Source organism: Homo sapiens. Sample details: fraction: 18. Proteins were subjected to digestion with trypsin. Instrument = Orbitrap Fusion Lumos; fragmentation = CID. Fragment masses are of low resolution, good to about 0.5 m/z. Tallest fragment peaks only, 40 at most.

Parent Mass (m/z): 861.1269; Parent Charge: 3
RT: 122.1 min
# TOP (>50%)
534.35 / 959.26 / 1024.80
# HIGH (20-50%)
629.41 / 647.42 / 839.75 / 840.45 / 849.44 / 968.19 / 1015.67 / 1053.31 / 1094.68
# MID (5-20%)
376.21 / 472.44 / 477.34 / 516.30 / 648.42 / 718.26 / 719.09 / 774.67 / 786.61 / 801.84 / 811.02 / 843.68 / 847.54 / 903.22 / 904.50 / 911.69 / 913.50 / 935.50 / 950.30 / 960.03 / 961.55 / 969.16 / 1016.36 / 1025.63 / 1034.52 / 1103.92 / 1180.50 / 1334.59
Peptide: unidentified
Neutral mass: 2580.359 Da